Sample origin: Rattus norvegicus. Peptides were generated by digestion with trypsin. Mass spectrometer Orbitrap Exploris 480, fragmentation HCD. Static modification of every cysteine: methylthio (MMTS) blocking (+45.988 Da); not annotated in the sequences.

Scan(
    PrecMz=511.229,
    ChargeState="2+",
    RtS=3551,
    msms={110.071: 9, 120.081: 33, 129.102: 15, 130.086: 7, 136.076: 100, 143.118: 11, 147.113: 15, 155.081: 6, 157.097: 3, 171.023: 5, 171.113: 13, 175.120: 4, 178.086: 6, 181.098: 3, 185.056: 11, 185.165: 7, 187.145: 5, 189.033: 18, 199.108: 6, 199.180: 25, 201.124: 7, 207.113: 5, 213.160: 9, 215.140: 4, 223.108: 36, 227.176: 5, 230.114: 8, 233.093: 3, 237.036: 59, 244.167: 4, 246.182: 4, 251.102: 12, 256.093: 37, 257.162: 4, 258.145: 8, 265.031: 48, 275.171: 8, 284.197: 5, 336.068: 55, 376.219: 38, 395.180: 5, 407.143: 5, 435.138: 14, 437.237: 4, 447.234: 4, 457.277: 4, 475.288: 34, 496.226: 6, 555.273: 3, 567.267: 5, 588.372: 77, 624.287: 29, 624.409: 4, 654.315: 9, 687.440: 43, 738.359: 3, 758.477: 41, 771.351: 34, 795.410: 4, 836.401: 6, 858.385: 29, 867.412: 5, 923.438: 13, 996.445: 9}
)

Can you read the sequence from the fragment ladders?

The 2+ precursor at m/z 511.229 corresponds to a neutral mass of 1020.443 Da.

y ions in order from the C-terminus, measured from water plus a proton (19.018):
y1 147.113: +128.095 = K
y2 246.182: +99.069 = V
y3 395.180: +148.998 = C(+45.99)
y4 496.226: +101.046 = T
y5 567.267: +71.041 = A
y6 624.287: +57.020 = G
y7 771.351: +147.064 = F
y8 858.385: +87.034 = S
Going from the last y ion to the whole peptide (MH+): 163.07 = Y

The peptide YSFGATCVK is the match, with a theoretical mass of 1020.441 Da.

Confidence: 0.99
Labelled peaks: imm F 120.081, y1-H2O 129.102, y1-NH3 130.086, imm Y 136.076, y1 147.113, a2 223.108, int GAT 230.114, b2-H2O 233.093, y2 246.182, b2 251.102, y3 395.180, y4 496.226, y5 567.267, y6 624.287, y7 771.351, y8 858.385
Probable second peptide in the scan: DCAVIVTQK/2 at m/z 511.75, with b2 265.031, y2 275.171, b3 336.068, y3 376.219, b4 435.138, y4 475.288, y5 588.372, y6 687.440, y7 758.477